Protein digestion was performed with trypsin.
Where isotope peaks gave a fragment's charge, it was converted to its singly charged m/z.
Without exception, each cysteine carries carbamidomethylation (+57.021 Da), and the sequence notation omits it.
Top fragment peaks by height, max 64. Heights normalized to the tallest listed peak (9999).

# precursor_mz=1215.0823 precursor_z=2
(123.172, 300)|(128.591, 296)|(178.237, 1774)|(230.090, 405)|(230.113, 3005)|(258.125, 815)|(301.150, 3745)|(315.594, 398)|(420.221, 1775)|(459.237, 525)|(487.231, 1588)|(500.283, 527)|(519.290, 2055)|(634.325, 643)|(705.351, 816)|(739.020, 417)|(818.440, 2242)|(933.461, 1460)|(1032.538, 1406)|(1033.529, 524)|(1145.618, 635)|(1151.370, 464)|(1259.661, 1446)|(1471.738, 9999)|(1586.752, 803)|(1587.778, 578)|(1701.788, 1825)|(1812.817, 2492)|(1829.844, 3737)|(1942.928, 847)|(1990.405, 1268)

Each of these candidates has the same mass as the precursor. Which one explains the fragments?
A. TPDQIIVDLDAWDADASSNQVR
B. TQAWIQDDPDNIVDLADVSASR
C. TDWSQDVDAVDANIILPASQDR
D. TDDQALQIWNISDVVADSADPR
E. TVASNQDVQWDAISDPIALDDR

B, namely TQAWIQDDPDNIVDLADVSASR.

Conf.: 99%
Interpreted peaks:
b2	230.113
int(AW)	258.125
b3	301.150
y4	420.221
a4	459.237
b4	487.231
y5	519.290
y6	634.325
y7	705.351
y8	818.440
y9	933.461
y10	1032.538
y11	1145.618
y12	1259.661
y14	1471.738
y15	1586.752
y16	1701.788
y17-NH3	1812.817
y17	1829.844
y18	1942.928